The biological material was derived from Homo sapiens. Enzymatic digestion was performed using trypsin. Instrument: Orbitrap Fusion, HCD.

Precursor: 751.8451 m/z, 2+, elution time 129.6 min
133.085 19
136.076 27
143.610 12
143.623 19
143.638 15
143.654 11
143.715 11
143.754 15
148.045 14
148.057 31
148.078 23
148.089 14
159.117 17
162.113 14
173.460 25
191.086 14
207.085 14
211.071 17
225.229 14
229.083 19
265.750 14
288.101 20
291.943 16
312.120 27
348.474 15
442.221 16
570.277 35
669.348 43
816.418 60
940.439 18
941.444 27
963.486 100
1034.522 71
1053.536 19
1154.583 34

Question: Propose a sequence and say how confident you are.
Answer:
#1 M(+15.99)SAYAFFVQTC(+57.02)R(+6.02): confident, 99%

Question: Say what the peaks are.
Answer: 136.076: imm(Y), 288.101: b3-H2O, 442.221: y3, 570.277: y4, 669.348: y5, 816.418: y6, 963.486: y7, 1034.522: y8

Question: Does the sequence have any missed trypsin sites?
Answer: There are none.

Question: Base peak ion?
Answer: At m/z 963.486 the ion is y7, which denotes the last 7 residues (FFVQTCR), charge 1+.

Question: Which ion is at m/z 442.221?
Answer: m/z 442.221 is y3: the last 3 residues (TCR), charge 1+.